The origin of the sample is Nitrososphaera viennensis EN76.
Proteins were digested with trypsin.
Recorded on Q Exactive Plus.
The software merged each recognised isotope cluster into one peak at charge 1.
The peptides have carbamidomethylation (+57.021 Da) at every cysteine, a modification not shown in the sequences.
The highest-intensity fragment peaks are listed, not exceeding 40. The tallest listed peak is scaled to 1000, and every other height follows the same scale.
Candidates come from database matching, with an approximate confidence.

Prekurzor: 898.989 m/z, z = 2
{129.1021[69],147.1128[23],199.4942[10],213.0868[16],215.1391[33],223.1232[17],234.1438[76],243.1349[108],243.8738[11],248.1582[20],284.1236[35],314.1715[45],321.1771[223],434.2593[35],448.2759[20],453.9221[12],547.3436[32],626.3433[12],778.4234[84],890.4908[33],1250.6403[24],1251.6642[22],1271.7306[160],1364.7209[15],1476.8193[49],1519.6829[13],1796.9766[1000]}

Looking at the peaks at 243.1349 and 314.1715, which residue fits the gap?
Difference 71.0366, in line with alanine (A) (residue mass 71.0371).

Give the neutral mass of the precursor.
From (m/z − 1.00728) × 2 we get 1795.963 Da.

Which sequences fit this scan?
IEAPDPDRVKEIISSK (confidence 0.99)

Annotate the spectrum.
y1-H2O+ 129.10 | y1+ 147.11 | a2+ 215.14 | y2+ 234.14 | b2+ 243.13 | internal APD 284.12 | b3+ 314.17 | y3+ 321.18 | y4+ 434.26 | y5+ 547.34 | precursor-NH3++ 890.49 | b11+ 1250.64 | y11+ 1271.73 | b13+ 1476.82 | precursor+ 1796.98

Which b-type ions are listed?
b2, b3, b11 and b13.

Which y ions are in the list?
y1, y2, y3, y4, y5 and y11.

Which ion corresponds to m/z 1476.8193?
The ion observed at m/z 1476.8193 is b13+. It represents the first 13 residues (IEAPDPDRVKEII), charge 1+.

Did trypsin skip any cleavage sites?
The enzyme failed to cut after R8 and K10, giving a count of 2.